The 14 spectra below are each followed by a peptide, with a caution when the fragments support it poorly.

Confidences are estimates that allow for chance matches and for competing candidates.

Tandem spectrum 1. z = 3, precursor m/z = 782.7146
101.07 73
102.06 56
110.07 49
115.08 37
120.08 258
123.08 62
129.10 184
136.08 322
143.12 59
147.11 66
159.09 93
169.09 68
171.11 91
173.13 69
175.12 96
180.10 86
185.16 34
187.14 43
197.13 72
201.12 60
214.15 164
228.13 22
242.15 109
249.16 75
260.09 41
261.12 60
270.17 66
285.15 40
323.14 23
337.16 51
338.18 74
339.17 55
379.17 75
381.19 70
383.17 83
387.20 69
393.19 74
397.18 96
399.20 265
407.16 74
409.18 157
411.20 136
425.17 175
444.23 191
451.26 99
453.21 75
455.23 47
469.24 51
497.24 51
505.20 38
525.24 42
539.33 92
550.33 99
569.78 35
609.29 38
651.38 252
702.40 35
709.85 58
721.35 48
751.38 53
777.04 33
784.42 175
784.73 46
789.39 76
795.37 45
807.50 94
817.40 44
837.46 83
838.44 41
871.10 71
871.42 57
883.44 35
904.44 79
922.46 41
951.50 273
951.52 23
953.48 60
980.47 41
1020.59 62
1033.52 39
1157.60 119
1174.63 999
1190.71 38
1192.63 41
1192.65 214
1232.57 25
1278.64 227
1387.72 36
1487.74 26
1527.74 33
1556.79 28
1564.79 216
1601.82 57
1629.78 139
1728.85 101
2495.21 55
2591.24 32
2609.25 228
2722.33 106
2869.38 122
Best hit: IM(+15.99)EDLVTSYPDLAEAHALEGR [0.60]; or another sequence or form [0.40]
Peaks accounted for: y1+ 175.12, y9+ 953.48, y12+ 1278.64, y13++ 721.35, y15+ 1629.78, y16+ 1728.85, b2+ 261.12, b4+ 505.20, b2-CH4SO+ 197.13, precursor-NH3+++ 777.04, E immonium 102.06, H immonium 110.07, Y immonium 136.08

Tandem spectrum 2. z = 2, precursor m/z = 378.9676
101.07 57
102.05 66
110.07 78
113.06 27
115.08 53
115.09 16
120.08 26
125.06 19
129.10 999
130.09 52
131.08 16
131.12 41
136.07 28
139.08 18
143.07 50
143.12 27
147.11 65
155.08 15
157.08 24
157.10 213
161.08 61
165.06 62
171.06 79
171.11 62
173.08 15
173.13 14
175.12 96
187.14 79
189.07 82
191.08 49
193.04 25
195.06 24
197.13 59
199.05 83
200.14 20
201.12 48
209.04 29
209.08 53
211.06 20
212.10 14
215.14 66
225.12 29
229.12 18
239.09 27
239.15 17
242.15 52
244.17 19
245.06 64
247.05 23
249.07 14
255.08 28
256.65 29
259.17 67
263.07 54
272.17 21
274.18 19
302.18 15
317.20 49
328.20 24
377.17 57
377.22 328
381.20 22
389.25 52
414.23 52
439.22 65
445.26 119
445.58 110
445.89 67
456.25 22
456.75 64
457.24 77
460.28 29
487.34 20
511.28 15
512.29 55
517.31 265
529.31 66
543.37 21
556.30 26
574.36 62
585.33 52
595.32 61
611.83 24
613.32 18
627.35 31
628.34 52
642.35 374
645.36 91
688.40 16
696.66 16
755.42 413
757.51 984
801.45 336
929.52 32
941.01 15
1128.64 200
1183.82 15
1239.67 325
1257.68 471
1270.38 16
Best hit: no confident match

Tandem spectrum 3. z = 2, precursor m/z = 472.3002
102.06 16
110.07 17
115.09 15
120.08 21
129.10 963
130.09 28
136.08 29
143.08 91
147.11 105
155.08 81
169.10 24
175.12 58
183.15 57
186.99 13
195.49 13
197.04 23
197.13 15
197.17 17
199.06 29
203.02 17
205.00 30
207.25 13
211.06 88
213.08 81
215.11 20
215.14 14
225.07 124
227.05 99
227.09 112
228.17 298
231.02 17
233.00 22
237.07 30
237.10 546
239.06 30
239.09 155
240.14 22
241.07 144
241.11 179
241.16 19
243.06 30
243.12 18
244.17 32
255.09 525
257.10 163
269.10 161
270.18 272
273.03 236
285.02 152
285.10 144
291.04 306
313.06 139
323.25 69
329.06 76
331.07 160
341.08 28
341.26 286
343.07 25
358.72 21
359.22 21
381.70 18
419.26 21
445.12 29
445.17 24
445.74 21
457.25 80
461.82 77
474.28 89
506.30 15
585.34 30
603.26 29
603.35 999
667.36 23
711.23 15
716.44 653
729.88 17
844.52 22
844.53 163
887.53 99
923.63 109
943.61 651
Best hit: VKLPSGSKK [0.95]
Mass error: -0.4 ppm; Backbone bonds with an ion: 6 of 8
Peaks accounted for: y1+ 147.11, y4+ 419.26, y5+ 506.30, y6+ 603.35, y7+ 716.44, y7++ 358.72, y8+ 844.52, b2+ 228.17, b3+ 341.26, y1-H2O+ 129.10, y1-NH3+ 130.09, y6-H2O+ 585.34, b3-H2O+ 323.25, precursor+ 943.61, PSGSK internal 457.25

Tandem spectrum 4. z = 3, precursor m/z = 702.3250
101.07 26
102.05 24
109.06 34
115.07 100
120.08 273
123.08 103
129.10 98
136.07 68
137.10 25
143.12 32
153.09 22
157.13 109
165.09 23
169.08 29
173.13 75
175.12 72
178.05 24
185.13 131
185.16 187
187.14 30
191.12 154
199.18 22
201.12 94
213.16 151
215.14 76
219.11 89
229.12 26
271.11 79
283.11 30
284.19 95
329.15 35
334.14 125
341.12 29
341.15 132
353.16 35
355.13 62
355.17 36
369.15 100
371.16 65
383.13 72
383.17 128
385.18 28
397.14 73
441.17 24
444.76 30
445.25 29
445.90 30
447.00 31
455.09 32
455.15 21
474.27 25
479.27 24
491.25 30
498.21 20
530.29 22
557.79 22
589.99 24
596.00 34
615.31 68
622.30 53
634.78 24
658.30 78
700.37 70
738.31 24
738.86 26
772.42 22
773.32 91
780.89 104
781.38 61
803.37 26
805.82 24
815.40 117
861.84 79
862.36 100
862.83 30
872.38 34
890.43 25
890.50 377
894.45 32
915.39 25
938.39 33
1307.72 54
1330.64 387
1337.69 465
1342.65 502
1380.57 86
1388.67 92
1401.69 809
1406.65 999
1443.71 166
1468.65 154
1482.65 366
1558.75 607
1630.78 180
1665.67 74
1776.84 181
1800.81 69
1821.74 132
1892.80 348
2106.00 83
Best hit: unassigned

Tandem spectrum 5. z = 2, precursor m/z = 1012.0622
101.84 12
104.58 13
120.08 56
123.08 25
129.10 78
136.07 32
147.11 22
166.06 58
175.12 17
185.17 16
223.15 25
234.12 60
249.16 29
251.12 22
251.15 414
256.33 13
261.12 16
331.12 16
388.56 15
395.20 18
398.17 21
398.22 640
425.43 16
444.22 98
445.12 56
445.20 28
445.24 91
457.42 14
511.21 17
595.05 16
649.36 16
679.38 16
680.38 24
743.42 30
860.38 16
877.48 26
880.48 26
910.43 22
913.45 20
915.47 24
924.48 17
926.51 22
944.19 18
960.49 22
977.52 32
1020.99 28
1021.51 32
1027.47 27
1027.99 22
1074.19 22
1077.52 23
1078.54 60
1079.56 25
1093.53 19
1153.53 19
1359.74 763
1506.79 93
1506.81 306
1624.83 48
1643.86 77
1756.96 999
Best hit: no confident match

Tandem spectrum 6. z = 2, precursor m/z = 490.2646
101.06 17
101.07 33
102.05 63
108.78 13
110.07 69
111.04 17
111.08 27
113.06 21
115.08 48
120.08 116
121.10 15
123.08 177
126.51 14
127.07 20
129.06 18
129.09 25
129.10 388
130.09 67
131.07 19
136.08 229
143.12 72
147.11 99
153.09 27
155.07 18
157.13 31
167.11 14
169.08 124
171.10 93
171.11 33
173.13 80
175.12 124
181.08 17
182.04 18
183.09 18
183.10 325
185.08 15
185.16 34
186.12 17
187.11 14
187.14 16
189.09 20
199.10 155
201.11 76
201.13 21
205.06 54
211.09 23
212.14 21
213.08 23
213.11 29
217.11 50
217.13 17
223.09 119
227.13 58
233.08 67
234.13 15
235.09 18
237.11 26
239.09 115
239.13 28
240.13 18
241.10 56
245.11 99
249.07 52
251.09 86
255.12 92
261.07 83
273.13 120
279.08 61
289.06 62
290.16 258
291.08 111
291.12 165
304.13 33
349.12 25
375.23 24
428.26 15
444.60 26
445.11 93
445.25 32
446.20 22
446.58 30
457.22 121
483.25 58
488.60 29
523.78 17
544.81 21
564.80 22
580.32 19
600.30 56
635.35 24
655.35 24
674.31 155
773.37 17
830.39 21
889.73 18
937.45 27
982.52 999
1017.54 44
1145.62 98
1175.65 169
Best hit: no peptide assigned

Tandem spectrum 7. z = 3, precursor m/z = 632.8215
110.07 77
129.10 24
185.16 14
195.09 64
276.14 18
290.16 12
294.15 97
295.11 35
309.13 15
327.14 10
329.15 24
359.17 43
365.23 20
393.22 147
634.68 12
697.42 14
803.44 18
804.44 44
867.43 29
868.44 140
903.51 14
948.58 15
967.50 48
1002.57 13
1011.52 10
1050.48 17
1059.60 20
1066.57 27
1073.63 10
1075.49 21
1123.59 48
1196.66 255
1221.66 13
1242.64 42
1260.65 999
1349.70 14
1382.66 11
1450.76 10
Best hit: not identified

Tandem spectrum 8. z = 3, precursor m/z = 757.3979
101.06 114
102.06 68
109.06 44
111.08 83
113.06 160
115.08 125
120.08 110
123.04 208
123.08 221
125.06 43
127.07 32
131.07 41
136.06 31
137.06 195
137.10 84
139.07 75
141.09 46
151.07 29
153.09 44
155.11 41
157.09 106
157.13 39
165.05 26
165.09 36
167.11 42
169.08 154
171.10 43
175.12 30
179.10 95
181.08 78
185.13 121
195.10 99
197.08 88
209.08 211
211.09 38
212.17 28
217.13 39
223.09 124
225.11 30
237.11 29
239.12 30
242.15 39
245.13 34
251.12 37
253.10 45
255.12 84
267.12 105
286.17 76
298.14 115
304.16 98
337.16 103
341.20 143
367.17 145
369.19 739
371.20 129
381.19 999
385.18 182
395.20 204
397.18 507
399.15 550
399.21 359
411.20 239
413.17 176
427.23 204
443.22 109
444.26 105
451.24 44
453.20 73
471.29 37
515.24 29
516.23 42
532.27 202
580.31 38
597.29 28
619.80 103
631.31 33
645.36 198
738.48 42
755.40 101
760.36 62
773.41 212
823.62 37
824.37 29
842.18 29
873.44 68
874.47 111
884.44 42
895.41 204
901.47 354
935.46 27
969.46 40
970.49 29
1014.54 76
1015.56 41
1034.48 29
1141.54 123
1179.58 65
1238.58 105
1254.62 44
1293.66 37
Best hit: unassigned

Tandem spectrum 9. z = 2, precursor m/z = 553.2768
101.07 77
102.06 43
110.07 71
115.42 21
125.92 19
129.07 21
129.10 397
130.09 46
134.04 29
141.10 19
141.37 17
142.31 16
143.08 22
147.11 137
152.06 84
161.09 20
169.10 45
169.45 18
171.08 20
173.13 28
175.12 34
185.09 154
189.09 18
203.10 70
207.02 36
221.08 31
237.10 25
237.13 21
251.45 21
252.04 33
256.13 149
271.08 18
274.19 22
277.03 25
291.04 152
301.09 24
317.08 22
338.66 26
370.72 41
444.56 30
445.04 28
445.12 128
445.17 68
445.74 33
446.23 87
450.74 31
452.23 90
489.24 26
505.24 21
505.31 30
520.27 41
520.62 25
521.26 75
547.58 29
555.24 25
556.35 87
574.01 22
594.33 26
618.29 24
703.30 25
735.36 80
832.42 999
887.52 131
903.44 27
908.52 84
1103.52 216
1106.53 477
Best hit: TTAPGGSASAGTK [0.75]; or another sequence or form [0.25]
Peaks accounted for: y1+ 147.11, y9+ 735.36, y10+ 832.42, y11++ 452.23, b2+ 203.10, y1-H2O+ 129.10, y1-NH3+ 130.09, y5-NH3+ 446.23, b2-H2O+ 185.09, b3-H2O+ 256.13

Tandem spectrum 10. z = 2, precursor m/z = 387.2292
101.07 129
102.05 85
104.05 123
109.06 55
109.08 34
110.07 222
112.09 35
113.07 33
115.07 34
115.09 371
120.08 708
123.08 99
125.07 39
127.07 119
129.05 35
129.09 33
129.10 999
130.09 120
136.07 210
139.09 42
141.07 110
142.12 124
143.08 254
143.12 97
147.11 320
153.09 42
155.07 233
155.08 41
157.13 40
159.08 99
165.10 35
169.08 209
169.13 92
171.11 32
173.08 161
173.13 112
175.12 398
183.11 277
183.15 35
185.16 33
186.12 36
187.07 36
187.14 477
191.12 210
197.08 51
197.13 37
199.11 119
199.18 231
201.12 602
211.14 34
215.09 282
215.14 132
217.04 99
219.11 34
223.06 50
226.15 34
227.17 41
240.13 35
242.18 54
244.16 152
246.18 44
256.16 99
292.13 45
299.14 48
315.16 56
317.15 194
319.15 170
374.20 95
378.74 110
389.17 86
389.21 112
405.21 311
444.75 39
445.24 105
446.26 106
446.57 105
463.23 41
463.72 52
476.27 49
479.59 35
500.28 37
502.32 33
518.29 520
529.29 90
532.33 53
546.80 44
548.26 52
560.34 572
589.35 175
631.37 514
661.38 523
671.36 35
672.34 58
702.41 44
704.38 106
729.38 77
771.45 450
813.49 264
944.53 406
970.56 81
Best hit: AALLTER [0.65]; or another sequence or form [0.35]
Peaks accounted for: y1+ 175.12, y3+ 405.21, y4+ 518.29, y5+ 631.37, y6+ 702.41, b2+ 143.08, b3+ 256.16, y4-H2O+ 500.28, b2-H2O+ 125.07, a2+ 115.09, E immonium 102.05, R-NH3 immonium 112.09

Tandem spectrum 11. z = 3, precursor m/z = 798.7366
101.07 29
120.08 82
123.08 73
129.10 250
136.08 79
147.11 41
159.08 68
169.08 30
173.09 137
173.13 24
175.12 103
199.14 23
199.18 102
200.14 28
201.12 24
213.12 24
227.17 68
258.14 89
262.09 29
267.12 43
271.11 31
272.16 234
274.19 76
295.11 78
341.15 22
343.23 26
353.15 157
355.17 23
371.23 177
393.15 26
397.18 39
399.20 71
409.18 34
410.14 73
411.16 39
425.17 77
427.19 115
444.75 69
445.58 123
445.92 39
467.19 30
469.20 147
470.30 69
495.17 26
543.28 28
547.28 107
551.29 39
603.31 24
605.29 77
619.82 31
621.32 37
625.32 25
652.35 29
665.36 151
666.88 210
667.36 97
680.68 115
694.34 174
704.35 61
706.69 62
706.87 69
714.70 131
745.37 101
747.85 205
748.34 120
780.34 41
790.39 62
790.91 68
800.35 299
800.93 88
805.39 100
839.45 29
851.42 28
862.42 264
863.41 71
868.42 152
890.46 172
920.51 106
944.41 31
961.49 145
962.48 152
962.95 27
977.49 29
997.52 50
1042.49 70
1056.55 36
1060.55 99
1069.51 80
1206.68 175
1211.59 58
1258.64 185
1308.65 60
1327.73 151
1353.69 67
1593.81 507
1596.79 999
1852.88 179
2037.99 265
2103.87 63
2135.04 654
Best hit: not identified

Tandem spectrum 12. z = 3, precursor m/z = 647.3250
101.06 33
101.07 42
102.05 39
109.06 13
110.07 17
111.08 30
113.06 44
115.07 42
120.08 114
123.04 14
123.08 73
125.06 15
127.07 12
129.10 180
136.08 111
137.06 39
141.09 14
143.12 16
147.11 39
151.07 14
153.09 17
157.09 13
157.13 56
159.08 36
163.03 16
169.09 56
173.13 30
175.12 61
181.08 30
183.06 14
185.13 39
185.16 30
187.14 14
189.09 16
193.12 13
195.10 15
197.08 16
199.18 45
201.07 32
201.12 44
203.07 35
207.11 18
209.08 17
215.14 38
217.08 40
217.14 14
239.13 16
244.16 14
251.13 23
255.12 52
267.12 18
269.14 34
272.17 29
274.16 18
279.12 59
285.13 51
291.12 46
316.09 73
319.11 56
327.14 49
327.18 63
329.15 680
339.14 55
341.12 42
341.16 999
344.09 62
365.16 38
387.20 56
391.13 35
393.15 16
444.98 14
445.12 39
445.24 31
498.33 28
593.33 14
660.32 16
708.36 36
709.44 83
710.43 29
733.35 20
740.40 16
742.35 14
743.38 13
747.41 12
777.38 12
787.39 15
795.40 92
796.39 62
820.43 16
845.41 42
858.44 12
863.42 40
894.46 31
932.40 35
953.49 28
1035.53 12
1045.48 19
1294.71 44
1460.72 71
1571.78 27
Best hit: ITNEKGEC(+57.02)IVSDFTIGR isolated at M+1 [0.75]; or another sequence or form [0.25]
Peaks accounted for: y1+ 175.12, y5+ 593.33, y6+ 708.36, y7+ 795.40, y8+ 894.46, b2+ 215.14, b8+ 932.40, b9+ 1045.48, y7-H2O+ 777.38, b15-H2O++ 845.41, a2+ 187.14, E immonium 102.05, F immonium 120.08

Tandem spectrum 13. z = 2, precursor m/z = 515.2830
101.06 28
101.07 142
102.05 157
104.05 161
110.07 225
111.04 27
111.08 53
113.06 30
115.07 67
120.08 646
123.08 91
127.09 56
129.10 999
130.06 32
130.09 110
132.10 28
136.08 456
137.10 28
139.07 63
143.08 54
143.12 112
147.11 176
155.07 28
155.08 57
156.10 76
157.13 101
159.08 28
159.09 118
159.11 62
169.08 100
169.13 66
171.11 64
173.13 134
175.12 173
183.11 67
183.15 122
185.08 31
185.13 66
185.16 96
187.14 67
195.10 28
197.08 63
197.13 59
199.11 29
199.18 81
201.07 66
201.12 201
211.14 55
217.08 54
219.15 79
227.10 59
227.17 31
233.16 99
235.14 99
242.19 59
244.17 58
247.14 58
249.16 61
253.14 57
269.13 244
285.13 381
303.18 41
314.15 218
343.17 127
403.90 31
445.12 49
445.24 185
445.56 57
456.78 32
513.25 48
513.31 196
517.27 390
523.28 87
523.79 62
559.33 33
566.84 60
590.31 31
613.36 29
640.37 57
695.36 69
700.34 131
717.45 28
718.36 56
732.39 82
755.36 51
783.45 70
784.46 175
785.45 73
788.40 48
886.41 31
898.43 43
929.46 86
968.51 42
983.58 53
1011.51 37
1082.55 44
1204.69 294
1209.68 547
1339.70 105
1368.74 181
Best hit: unknown

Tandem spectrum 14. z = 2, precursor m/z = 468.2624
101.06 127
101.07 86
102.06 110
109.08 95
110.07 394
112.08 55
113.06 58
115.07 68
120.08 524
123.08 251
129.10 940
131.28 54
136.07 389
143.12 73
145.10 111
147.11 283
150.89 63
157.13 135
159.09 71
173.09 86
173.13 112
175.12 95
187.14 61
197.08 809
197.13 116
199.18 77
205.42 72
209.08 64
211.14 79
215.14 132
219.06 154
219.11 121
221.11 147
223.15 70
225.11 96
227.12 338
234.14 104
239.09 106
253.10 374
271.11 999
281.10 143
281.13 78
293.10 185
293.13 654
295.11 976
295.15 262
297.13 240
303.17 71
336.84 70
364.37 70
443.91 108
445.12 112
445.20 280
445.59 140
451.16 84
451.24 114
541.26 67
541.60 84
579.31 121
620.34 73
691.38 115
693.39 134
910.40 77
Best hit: no reliable match

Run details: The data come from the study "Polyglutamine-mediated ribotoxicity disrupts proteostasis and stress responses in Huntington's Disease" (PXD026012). The study's record names Homo sapiens and Mus musculus. Protein digestion was performed with trypsin. The software merged each recognised isotope cluster into one peak at charge 1.